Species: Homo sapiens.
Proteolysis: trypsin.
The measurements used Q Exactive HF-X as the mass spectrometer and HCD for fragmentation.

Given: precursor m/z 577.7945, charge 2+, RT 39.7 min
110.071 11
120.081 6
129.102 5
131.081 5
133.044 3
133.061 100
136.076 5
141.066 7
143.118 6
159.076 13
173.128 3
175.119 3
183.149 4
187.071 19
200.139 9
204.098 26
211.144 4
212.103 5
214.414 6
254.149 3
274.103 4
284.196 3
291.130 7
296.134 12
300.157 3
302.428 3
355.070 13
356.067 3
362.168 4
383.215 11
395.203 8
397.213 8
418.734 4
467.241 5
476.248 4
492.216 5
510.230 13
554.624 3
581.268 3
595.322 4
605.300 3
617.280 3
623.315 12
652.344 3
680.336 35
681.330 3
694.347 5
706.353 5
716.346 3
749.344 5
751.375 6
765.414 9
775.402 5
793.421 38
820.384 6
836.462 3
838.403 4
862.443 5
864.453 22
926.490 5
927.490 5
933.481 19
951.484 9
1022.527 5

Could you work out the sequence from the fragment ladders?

For precursor m/z 577.7945 and charge 2+: neutral mass 1153.574 Da.

y ions read from the C-terminal end; the starting point is water plus a proton (19.018):
y1 133.061: +114.043 = N
y2 204.098: +71.037 = A
y3 291.130: +87.032 = S
y4 362.168: +71.038 = A
Mass difference, last y ion to MH+: 792.41 = a gap, not read here

Take a proton (1.007) as the start and read the b series from the N-terminus:
b2 159.076: +158.069 = possibly A + S, or G + T (order not shown)
b3 296.134: +137.058 = H
b4 395.203: +99.069 = V
b5 510.230: +115.027 = D
b6 623.315: +113.085 = L/I
b7 680.336: +57.021 = G
b8 793.421: +113.085 = L/I
b9 864.453: +71.032 = A
b10 951.484: +87.031 = S
b11 1022.527: +71.043 = A
The gap from the last b ion to the whole peptide (MH+, less water) is 114.04, which corresponds to N

These steps get as far as [158.069]HVDLGLASAN, leaving the gaps open. L stands for leucine or isoleucine, which have the same mass.

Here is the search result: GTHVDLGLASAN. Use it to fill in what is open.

- GT: calculated 158.069, observed 158.069
Total: 1153.573 Da calculated, 1153.574 Da from the precursor.

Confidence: 0.99
Fragment matches:
- y1, 133.06
- y2, 204.10
- y3, 291.13
- y4, 362.17
- b2, 159.08
- b3, 296.13
- b4, 395.20
- b5, 510.23
- b6, 623.32
- b7, 680.34
- b8, 793.42
- b8 2+, 397.21
- b9, 864.45
- b10, 951.48
- b10 2+, 476.25
- b11, 1022.53
- y2-NH3, 187.07
- y3-NH3, 274.10
- b2-H2O, 141.07
- b5-H2O, 492.22
- b6-H2O, 605.30
- b8-H2O, 775.40
- b10-H2O, 933.48
- b10-H2O 2+, 467.24
- a2, 131.08
- a6, 595.32
- a7, 652.34
- a9, 836.46
- internal-LGL, 284.20
- Imm-H, 110.07